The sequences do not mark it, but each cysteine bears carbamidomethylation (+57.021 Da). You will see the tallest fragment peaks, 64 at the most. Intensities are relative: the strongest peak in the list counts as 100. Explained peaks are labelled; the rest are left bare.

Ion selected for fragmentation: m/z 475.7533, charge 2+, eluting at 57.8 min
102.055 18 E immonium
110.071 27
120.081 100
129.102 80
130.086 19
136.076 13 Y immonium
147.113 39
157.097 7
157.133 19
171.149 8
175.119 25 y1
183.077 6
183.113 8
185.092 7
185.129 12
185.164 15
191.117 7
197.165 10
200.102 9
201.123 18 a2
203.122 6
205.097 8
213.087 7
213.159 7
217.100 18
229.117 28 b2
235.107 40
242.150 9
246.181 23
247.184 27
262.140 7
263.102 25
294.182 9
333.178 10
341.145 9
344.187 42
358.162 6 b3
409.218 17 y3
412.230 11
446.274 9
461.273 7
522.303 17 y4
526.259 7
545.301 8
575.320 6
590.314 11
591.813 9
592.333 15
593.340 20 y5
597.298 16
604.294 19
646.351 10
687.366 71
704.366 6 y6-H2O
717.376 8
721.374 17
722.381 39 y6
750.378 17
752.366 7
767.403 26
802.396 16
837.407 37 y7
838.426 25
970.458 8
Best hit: LDEALYAR (confidence 99%)
Formula: C42H67N11O14; Theoretical neutral mass: 949.4869 Da; Precursor mass error: +5.4 ppm; Share of listed intensity explained: 20%; Cleavages seen: 6 of 7; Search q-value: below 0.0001; Order not fixed by the main ion series: Y6-A7
Further peaks fit a co-eluting peptide: FDPENLSK, charge 2, m/z 475.23; its peaks: 147.113 = y1, 263.102 = b2, 461.273 = y4, 590.314 = y5, 687.366 = y6, 802.396 = y7

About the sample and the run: Peptides were produced with trypsin as the protease. Instrument: Orbitrap Exploris 480 (fragmentation by HCD).